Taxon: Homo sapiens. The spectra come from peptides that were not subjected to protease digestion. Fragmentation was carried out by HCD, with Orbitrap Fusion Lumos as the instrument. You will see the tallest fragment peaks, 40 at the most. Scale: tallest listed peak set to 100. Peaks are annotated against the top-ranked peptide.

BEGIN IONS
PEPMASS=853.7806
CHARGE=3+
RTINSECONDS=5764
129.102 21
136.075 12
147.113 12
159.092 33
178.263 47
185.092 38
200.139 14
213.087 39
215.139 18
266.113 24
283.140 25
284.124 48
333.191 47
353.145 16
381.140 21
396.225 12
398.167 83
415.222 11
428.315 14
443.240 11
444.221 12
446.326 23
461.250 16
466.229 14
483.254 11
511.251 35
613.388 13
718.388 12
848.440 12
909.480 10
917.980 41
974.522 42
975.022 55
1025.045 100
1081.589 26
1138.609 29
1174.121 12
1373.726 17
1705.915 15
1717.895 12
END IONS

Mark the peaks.
147.11	y(1)
333.19	y(2)
461.25	y(3)
718.39	y(6)
1705.92	y(14)
917.98	y(15)(2+)
974.52	y(16)(2+)
1025.05	y(17)(2+)
1081.59	y(18)(2+)
1138.61	y(19)(2+)
1174.12	y(20)(2+)
213.09	b(2)
284.12	b(3)
398.17	b(4)
511.25	b(5)
129.10	y(1)-H2O
443.24	y(3)-H2O
444.22	y(3)-NH3
266.11	b(3)-H2O
381.14	b(4)-NH3
185.09	a(2)
483.25	a(5)
215.14	internal-IT
283.14	internal-PAN
396.23	internal-PANI
159.09	imm W
975.02	y(16)(2+) 13C

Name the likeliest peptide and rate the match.
DPANITLEPMEIRTFLASVQWK (confident)

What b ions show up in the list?
b2, b3, b4 and b5.

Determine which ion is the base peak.
m/z 1025.045 is identified as y(17)(2+), representing the last 17 residues (TLEPMEIRTFLASVQWK), charge 2+.

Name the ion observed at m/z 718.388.
m/z 718.388 is y(6): the last 6 residues (ASVQWK), charge 1+.

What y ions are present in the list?
y1, y2, y3, y6, y14, y15, y16, y17, y18, y19 and y20.